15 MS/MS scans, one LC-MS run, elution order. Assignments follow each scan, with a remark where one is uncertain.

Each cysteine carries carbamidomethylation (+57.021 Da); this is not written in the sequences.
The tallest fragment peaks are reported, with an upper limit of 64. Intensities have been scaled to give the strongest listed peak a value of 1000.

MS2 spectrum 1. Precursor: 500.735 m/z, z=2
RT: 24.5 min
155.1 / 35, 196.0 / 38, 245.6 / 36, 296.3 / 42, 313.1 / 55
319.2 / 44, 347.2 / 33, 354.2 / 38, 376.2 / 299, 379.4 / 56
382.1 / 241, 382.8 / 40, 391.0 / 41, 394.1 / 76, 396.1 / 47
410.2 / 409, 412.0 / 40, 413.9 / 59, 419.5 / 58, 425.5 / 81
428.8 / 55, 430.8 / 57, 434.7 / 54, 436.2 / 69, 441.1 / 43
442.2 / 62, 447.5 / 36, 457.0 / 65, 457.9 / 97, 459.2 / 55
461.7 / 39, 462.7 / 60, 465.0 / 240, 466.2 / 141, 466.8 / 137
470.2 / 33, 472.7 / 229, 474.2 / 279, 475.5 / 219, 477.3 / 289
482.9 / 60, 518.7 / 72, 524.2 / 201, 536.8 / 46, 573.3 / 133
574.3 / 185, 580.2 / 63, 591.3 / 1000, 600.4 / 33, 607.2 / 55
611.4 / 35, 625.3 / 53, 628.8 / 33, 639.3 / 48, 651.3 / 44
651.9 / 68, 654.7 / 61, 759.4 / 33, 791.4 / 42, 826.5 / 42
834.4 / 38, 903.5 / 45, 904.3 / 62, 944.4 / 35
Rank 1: unknown

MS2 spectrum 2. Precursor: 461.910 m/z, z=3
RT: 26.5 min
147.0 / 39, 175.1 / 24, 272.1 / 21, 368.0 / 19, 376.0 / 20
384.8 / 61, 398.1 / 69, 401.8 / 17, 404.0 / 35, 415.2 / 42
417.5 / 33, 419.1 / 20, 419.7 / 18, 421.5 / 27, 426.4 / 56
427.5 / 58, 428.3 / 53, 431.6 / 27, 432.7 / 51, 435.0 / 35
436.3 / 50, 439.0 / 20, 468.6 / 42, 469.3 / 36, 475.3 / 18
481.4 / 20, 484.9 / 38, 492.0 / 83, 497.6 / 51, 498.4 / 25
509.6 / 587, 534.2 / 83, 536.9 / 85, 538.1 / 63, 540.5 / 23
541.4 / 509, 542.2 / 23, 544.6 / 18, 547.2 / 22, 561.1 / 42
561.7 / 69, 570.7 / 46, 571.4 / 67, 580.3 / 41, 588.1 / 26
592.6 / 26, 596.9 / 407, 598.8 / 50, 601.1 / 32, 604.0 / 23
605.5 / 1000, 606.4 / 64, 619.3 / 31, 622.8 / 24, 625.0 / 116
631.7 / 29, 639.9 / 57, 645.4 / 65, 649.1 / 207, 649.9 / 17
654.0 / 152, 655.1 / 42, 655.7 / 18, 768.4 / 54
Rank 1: SSQSLLYSENKK (90%)
PTMs: none
Calculated mass: 1382.7042 Da
Matched intensity: 34%
Backbone bonds with an ion: 4 of 11
Stretches of unproven order: S4-L6, Y7-K12
What each peak is: 605.5 is y(5) or y(10)^2, 541.4 is y(9)^2, 649.1 is y(11)^2, 768.4 is y(6), 175.1 is b(2)

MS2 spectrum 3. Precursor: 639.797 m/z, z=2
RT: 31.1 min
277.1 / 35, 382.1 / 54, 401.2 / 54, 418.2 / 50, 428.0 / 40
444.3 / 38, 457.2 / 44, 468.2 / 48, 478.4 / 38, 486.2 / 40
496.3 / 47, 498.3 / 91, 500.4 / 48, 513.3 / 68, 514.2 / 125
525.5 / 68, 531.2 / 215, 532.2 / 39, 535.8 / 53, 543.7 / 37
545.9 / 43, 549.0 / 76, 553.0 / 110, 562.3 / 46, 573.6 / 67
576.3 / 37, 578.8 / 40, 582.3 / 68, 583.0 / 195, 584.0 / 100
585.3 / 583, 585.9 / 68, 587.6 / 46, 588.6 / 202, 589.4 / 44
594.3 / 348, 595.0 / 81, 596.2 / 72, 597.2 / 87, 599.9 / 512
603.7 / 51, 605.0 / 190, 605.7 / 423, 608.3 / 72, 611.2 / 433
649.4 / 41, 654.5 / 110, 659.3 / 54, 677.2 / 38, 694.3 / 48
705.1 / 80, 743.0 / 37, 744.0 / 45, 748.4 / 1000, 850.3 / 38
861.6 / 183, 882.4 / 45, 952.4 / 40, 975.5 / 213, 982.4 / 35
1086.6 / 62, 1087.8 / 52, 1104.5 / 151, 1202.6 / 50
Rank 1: SSENLYSSTYK (99%)
PTMs: none
Calculated mass: 1277.5776 Da
Matched intensity: 40%
Backbone bonds with an ion: 6 of 10
Stretches of unproven order: S8-K11
What each peak is: 748.4 is y(6), 585.3 is y(5), 531.2 is b(5), 975.5 is y(8), 861.6 is y(7), 1104.5 is y(9), 514.2 is b(5)-17, 553.0 is y(9)^2, 498.3 is y(4), 513.3 is b(5)-18, 401.2 is b(4)-17, 418.2 is b(4), 694.3 is b(6), 952.4 is b(9)-17, 532.2 is b(5) isotope, 850.3 is b(8)-18

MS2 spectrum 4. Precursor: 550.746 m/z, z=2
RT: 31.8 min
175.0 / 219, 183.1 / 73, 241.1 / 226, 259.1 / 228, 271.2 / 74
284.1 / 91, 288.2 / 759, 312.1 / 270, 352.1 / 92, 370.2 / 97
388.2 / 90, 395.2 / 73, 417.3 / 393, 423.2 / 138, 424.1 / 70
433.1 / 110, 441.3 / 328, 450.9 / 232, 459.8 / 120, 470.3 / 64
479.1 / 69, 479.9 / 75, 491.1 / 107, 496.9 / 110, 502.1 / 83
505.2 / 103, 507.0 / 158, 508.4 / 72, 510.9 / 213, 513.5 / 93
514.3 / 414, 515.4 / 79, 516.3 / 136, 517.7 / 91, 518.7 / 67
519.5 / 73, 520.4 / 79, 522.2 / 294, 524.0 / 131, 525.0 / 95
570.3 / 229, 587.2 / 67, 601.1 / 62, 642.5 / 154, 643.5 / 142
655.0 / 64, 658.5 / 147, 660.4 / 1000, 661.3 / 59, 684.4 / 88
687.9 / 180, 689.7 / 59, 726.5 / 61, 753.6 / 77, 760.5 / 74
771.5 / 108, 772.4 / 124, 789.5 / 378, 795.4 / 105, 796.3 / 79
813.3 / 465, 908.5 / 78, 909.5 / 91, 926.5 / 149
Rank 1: [Gln->pyro-Glu]-QAEEENELR (99%)
PTMs: cyclisation to pyroglutamate on the N-terminus
Calculated mass: 1099.4782 Da
Matched intensity: 57%
Backbone bonds with an ion: 7 of 8
Stretches of unproven order: Q1-A2
What each peak is: 660.4 is y(5), 288.2 is y(2), 813.3 is b(7), 514.3 is y(4)-17, 417.3 is y(3), 789.5 is y(6), 441.3 is b(4), 312.1 is b(3), 570.3 is b(5), 175.0 is y(1), 926.5 is b(8), 423.2 is b(4)-18, 772.4 is y(6)-17, 459.8 is y(7)^2, 771.5 is y(6)-18, 795.4 is b(7)-18, 284.1 is a(3), 909.5 is b(8)-17, 684.4 is b(6), 515.4 is y(4)-17 isotope, 908.5 is b(8)-18, 271.2 is y(2)-17, 395.2 is y(6)^2, 183.1 is b(2), 661.3 is y(5) isotope

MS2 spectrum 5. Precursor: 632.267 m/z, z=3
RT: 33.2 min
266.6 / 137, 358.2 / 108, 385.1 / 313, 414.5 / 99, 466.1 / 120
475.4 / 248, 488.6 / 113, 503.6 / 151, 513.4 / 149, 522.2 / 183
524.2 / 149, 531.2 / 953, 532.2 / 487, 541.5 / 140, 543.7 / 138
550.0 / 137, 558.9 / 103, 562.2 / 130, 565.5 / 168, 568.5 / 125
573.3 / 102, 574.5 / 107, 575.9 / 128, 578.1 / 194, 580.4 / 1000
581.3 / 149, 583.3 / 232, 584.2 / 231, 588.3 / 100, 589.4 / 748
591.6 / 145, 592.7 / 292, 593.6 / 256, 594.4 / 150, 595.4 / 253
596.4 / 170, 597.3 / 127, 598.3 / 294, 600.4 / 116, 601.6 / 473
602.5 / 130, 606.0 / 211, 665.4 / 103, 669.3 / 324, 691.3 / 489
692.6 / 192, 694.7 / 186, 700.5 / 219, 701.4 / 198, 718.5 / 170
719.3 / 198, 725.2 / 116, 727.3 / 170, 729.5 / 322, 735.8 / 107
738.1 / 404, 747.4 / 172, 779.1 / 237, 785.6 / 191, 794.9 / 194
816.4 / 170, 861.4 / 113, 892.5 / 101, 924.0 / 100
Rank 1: ECISEVGGNGGGSCPVCR (90%)
PTMs: only the fixed ones
Calculated mass: 1893.7768 Da
Matched intensity: 20%
Backbone bonds with an ion: 5 of 17
Stretches of unproven order: E1-V6, G7-N9, G11-S13, P15-R18
What each peak is: 531.2 is y(4), 589.4 is y(12)^2, 691.3 is y(5), 385.1 is b(3)-18, 475.4 is y(9)^2, 892.5 is y(8)

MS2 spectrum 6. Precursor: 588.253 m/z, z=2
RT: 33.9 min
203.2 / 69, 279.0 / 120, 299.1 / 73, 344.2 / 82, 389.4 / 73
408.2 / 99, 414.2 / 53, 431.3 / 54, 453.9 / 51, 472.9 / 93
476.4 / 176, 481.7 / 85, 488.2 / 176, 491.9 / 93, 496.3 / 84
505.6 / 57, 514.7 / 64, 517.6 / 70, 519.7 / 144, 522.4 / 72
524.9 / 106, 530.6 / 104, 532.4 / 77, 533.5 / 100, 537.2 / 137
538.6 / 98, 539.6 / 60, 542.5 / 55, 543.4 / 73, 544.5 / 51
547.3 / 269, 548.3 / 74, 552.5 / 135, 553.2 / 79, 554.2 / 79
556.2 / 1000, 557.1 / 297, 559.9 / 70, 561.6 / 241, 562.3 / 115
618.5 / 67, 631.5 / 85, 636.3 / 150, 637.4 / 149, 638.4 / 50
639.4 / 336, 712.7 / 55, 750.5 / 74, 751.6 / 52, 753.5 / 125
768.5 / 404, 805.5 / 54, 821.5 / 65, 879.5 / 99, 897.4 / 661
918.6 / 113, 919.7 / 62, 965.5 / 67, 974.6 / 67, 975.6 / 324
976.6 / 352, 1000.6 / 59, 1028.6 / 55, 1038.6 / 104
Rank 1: M[Oxidation]MEEYSLEK (90%) / MM[Oxidation]EEYSLEK (5%)
PTMs: oxidation on M1
Calculated mass: 1174.4886 Da
Matched intensity: 26%
Backbone bonds with an ion: 6 of 8
Stretches of unproven order: L7-K9
What each peak is, assuming the first: 897.4 is y(7), 768.5 is y(6), 639.4 is y(5), 476.4 is y(4), 537.2 is b(4), 279.0 is b(2), 879.5 is y(7)-18, 408.2 is b(3), 750.5 is y(6)-18, 389.4 is y(3), 1028.6 is y(8)

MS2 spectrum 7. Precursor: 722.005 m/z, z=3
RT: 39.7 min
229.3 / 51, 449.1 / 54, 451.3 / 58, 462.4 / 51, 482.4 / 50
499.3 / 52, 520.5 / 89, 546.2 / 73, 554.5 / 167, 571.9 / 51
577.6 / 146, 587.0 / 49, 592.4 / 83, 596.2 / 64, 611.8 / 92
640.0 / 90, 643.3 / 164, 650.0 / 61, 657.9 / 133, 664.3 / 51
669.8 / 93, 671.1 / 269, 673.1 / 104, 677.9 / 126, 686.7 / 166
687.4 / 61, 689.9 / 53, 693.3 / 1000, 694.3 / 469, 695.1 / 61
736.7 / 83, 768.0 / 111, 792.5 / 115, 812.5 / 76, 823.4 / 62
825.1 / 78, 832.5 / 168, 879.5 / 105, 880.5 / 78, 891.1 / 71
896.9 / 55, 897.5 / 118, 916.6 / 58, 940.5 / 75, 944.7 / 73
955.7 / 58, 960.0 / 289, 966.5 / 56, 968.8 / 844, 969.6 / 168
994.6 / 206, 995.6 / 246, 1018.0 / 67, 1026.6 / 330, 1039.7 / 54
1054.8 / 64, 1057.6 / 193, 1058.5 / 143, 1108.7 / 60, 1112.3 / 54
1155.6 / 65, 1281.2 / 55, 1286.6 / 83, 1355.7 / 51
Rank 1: IDGSEQRDGVLDSVTDQDSK (99%)
PTMs: none
Calculated mass: 2162.9927 Da
Matched intensity: 49%
Backbone bonds with an ion: 10 of 19
Stretches of unproven order: I1-D2, G3-Q6, G9-V10, D16-K20
What each peak is: 693.3 is y(6), 968.8 is y(18)^2, 694.3 is y(6) isotope, 994.6 is y(9), 1057.6 is b(10), 554.5 is y(10)^2, 643.3 is b(12)^2, 1058.5 is b(10) isotope, 677.9 is b(13)-18^2, 792.5 is y(7), 768.0 is y(14)^2, 879.5 is y(8), 520.5 is b(10)-18^2, 592.4 is y(5), 736.7 is b(14)^2, 451.3 is b(8)^2, 1039.7 is b(10)-18, 689.9 is y(13)^2, 1355.7 is b(13)-17, 229.3 is b(2)

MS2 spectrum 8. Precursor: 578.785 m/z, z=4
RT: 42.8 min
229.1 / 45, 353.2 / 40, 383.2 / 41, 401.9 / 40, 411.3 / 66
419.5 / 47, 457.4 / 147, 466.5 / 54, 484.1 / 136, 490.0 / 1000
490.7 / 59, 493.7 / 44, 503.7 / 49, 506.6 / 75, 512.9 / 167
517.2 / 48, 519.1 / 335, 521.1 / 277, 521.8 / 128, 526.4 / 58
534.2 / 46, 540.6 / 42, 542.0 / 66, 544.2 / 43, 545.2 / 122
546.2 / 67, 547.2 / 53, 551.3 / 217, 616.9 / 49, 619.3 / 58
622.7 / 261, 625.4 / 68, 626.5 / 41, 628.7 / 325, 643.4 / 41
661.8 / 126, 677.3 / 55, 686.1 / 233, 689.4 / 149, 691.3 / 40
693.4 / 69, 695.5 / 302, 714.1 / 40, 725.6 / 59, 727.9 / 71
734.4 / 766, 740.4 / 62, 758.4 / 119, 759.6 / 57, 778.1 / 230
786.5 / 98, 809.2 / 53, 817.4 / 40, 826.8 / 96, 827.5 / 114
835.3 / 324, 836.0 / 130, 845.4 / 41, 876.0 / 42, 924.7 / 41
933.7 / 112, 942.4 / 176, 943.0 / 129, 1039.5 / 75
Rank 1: LDTVDVDSPDLTSTCHVPGRK (99%)
PTMs: only the fixed ones
Calculated mass: 2311.1114 Da
Matched intensity: 60%
Backbone bonds with an ion: 9 of 20
Stretches of unproven order: L1-D2, V4-D5, D10-C15, H16-V17, P18-K21
What each peak is: 490.0 is y(13)^3, 734.4 is y(13)^2, 519.1 is y(14)^3, 628.7 is y(11)^2 or y(17)^3, 835.3 is y(15)^2, 695.5 is y(19)^3, 686.1 is y(12)^2, 778.1 is y(14)^2, 942.4 is b(9) or y(17)^2, 457.4 is y(4), 661.8 is y(18)^3, 758.4 is b(7), 827.5 is b(8)-18, 933.7 is y(17)-18^2, 826.8 is y(15)-18^2 or y(15)-17^2, 1039.5 is b(10)-18, 693.4 is y(6), 625.4 is b(6)-18, 411.3 is b(4)-18, 740.4 is b(7)-18, 759.6 is b(7) isotope, 544.2 is b(5), 643.4 is b(6), 845.4 is b(8)

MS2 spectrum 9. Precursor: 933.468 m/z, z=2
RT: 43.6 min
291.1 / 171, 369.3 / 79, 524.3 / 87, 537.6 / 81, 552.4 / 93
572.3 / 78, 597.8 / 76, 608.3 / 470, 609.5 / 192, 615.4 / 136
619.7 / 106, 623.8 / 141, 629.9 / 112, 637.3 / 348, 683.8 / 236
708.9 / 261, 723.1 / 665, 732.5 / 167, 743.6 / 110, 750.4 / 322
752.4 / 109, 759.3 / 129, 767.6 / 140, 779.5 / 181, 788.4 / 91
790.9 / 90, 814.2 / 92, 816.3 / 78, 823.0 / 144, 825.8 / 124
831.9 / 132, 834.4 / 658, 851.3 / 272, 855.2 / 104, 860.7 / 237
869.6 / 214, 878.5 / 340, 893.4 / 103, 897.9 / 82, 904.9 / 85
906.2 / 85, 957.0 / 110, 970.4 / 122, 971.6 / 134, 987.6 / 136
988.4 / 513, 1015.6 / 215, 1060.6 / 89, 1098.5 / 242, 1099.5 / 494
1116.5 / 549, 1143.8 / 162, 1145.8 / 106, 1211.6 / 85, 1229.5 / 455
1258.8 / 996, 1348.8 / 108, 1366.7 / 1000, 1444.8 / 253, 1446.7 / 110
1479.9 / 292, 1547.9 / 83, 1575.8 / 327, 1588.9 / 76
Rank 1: VVSTLHIQHQDWMSGK (99%)
PTMs: none
Calculated mass: 1864.9254 Da
Matched intensity: 73%
Backbone bonds with an ion: 12 of 15
Stretches of unproven order: V1-S3, G15-K16
What each peak is: 1366.7 is y(11), 1258.8 is b(11), 723.1 is b(12)^2, 834.4 is y(14)^2 or y(7)-17, 1116.5 is y(9), 988.4 is y(8), 1099.5 is y(9)-17, 608.3 is y(5), 1229.5 is y(10), 637.3 is b(6), 878.5 is b(8), 1575.8 is b(13), 750.4 is b(7), 1479.9 is y(12), 851.3 is y(7), 1444.8 is b(12), 1098.5 is y(9)-18, 683.8 is y(11)^2, 1015.6 is b(9), 609.5 is y(5) isotope, 291.1 is y(3), 732.5 is b(7)-18, 1143.8 is b(10), 615.4 is y(10)^2, 987.6 is a(9), 831.9 is b(14)^2, 970.4 is y(8)-18, 629.9 is b(11)^2, 788.4 is b(13)^2, 790.9 is y(13)^2, 369.3 is b(4)-18, 572.3 is b(10)^2

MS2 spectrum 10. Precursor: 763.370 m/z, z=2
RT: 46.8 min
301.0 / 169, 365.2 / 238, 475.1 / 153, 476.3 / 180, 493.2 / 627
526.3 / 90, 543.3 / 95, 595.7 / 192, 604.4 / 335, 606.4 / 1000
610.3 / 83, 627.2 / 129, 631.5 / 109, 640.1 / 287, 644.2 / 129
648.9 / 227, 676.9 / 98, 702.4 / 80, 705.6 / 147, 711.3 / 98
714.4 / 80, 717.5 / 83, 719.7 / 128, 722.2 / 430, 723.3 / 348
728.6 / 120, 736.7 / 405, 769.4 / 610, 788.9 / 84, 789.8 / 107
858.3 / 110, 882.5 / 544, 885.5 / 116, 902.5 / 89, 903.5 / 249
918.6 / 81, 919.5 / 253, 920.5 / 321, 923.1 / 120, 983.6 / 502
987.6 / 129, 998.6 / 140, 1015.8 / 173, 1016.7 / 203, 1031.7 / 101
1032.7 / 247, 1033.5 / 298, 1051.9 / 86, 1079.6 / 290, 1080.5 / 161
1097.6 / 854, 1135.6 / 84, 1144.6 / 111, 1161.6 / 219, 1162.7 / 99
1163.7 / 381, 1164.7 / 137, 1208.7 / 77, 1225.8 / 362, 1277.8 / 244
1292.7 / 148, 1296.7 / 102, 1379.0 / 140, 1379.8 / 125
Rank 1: DNAQNTLYLQMSK (99%)
PTMs: none
Calculated mass: 1524.7242 Da
Matched intensity: 57%
Backbone bonds with an ion: 10 of 12
Stretches of unproven order: D1-N2, S12-K13
What each peak is: 606.4 is y(5), 1097.6 is y(9), 493.2 is y(4), 769.4 is y(6), 882.5 is y(7), 983.6 is y(8), 1225.8 is y(10), 604.4 is y(10)-18^2, 920.5 is b(8), 1033.5 is b(9), 1079.6 is y(9)-18, 903.5 is b(8)-17, 365.2 is y(3), 648.9 is y(11)^2, 1161.6 is b(10), 476.3 is y(4)-17, 301.0 is b(3), 1292.7 is b(11), 644.2 is b(6), 627.2 is b(6)-17, 1144.6 is b(10)-17, 1296.7 is y(11), 1162.7 is b(10) isotope, 543.3 is b(5), 526.3 is b(5)-17, 1208.7 is y(10)-17

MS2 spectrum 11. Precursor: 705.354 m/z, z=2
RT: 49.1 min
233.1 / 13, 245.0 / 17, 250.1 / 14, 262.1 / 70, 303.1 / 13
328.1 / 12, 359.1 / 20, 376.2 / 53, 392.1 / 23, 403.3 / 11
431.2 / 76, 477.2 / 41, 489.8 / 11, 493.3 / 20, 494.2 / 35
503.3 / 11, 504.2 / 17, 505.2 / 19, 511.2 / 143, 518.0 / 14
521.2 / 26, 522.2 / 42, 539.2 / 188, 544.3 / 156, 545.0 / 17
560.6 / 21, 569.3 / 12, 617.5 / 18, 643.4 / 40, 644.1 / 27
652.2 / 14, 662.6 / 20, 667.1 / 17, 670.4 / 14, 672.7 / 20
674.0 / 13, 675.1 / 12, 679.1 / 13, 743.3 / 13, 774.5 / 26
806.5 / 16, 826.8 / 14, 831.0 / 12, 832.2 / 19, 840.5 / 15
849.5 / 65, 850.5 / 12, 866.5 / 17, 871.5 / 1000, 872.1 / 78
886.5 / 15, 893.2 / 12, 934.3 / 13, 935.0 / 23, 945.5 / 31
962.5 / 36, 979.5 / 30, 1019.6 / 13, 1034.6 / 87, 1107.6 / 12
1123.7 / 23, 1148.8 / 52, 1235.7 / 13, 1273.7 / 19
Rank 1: FNNYPMVLGAQR (99%)
PTMs: none
Calculated mass: 1408.6922 Da
Matched intensity: 70%
Backbone bonds with an ion: 7 of 11
Stretches of unproven order: F1-N2, G9-R12
What each peak is: 871.5 is y(8), 539.2 is b(4), 544.3 is y(5), 511.2 is a(4), 1034.6 is y(9), 431.2 is y(4), 262.1 is b(2), 849.5 is b(7)-17, 376.2 is b(3), 522.2 is b(4)-17, 643.4 is y(6), 962.5 is b(8)-17, 979.5 is b(8), 774.5 is y(7), 521.2 is b(4)-18, 359.1 is b(3)-17, 850.5 is b(7)-17 isotope

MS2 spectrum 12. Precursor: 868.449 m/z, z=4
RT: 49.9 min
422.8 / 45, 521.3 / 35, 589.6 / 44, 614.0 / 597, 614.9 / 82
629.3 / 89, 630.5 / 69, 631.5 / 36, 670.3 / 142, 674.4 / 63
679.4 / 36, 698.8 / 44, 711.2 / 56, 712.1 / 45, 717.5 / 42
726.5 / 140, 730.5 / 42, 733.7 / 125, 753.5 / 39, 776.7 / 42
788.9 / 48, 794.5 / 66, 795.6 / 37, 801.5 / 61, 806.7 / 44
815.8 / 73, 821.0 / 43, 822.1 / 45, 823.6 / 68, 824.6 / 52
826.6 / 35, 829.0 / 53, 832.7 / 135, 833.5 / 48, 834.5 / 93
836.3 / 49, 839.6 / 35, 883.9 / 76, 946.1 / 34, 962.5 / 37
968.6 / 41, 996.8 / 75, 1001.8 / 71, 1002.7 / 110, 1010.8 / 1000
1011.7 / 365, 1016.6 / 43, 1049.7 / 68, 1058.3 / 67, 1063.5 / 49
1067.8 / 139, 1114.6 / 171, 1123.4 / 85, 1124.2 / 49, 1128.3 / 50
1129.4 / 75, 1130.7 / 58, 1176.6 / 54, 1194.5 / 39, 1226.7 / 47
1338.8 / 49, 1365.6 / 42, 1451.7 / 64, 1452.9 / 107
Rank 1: TQPSSQPLQSGQVLPSATPTPAAPPTSQQELQAK (90%)
PTMs: none
Calculated mass: 3469.7689 Da
Matched intensity: 41%
Backbone bonds with an ion: 7 of 33
Stretches of unproven order: T1-Q6, P7-L8, Q9-V13, P15-T18, P19-T20, P21-A23, P24-K34
What each peak is: 1010.8 is y(20)^2, 614.0 is y(11)^2, 726.5 is b(7) or b(14)^2, 832.7 is y(16)^2, 733.7 is y(14)^2, 629.3 is b(6), 1123.4 is b(23)^2, 1451.7 is b(14), 1338.8 is b(13), 1226.7 is y(11), 839.6 is b(8), 826.6 is y(7)-18

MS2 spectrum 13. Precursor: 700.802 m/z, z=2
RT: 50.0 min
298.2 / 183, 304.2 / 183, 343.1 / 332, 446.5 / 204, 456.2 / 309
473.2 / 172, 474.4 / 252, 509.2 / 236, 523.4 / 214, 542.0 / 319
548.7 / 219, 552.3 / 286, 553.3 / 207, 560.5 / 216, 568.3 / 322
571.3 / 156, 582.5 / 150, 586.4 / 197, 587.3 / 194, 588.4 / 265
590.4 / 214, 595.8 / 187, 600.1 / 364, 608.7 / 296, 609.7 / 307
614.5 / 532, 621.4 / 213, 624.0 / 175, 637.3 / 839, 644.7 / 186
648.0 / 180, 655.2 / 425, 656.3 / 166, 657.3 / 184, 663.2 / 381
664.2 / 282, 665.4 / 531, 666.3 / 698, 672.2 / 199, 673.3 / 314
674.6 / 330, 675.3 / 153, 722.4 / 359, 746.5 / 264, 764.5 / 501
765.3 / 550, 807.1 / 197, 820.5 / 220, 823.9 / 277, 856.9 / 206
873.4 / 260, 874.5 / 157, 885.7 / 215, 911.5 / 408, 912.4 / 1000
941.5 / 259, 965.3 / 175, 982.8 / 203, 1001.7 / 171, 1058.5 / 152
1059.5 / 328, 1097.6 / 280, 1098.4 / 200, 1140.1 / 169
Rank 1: LGGDFFTDEDER (99%)
PTMs: none
Calculated mass: 1399.5892 Da
Matched intensity: 20%
Backbone bonds with an ion: 5 of 11
Stretches of unproven order: L1-D4, D8-D10, E11-R12
What each peak is: 637.3 is b(6), 764.5 is y(6), 911.5 is y(7), 663.2 is y(5), 343.1 is b(4), 456.2 is y(7)^2, 1097.6 is b(10), 1098.4 is b(10) isotope, 304.2 is y(2), 1058.5 is y(8)

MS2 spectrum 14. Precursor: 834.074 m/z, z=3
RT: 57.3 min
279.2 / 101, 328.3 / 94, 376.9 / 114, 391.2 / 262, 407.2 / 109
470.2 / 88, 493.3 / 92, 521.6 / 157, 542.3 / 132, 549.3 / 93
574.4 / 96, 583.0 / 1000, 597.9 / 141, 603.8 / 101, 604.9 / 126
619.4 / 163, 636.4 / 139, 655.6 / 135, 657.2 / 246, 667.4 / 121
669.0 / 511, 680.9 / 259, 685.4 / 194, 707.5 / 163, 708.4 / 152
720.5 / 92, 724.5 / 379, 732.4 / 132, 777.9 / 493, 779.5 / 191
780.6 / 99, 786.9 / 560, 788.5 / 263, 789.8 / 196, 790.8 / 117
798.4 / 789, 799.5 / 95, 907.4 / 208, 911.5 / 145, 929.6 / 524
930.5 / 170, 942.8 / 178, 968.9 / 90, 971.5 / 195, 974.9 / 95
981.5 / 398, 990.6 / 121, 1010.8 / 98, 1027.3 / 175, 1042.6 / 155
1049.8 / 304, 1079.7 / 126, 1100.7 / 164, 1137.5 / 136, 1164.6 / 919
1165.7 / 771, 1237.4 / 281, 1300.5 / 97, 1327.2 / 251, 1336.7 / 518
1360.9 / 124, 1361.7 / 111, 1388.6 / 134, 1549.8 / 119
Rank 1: DIVMTQGALPNPVPSGESASITCR (90%)
PTMs: only the fixed ones
Calculated mass: 2499.2098 Da
Matched intensity: 49%
Backbone bonds with an ion: 10 of 23
Stretches of unproven order: D1-V3, M4-T5, G7-L9, P10-N11, P12-V13, P14-G16, E17-S18, I21-R24
What each peak is: 583.0 is y(11)^2, 1164.6 is y(11), 798.4 is b(8)-18, 1165.7 is y(11) isotope, 929.6 is b(9), 1336.7 is b(13), 669.0 is b(13)^2, 680.9 is y(13)^2, 907.4 is y(18)^2, 789.8 is b(16)^2, 971.5 is y(19)^2, 930.5 is b(9) isotope, 707.5 is y(6), 619.4 is b(12)^2 or y(5)-17, 911.5 is b(9)-18, 636.4 is y(5), 542.3 is b(5)-18, 1360.9 is y(13), 1361.7 is y(13) isotope, 328.3 is b(3), 549.3 is y(4)

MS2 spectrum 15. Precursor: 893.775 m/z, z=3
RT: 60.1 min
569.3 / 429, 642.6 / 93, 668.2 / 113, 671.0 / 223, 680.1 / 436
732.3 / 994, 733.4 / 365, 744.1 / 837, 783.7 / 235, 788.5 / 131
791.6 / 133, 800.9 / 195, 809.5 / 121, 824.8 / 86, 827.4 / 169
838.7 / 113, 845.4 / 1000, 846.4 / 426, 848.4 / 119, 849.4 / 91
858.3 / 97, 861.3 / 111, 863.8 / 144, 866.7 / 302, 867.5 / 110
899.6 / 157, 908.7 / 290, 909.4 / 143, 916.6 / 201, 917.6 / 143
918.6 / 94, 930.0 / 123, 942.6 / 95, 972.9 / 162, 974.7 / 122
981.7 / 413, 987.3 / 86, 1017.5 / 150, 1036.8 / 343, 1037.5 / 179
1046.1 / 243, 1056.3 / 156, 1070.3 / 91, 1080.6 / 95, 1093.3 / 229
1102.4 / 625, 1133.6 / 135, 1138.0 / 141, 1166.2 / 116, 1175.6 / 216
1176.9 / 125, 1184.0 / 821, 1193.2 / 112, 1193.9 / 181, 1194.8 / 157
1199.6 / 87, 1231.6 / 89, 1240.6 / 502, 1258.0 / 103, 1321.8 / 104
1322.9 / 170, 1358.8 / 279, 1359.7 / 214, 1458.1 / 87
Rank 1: SILYLQM[Oxidation]NTLKPEDTAIYYCAR (99%)
PTMs: oxidation on M7
Calculated mass: 2678.3084 Da
Matched intensity: 62%
Backbone bonds with an ion: 13 of 21
Stretches of unproven order: S1-I2, L5-Q6, M7-T9, P12-D14, C20-R22
What each peak is: 845.4 is y(6), 732.3 is y(5), 744.1 is y(12)^2, 1184.0 is y(19)^2, 1102.4 is y(18)^2, 1240.6 is y(20)^2, 680.1 is y(11)^2, 569.3 is y(4), 846.4 is y(6) isotope, 981.7 is y(16)^2, 733.4 is y(5) isotope, 1358.8 is y(11), 1359.7 is y(11) isotope, 916.6 is y(7), 800.9 is y(13)^2, 1193.9 is b(10), 827.4 is y(6)-18 or y(20)^3, 1194.8 is b(10) isotope, 1056.3 is b(18)^2, 1017.5 is y(8), 917.6 is y(7) isotope, 1138.0 is b(19)^2, 974.7 is b(17)^2, 1321.8 is b(11), 1080.6 is b(9)

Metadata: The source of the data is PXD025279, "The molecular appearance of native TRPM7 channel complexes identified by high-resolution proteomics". The digesting enzyme was trypsin. Data acquired on LTQ Orbitrap Elite. MS2 resolution: low (0.5 m/z tolerance).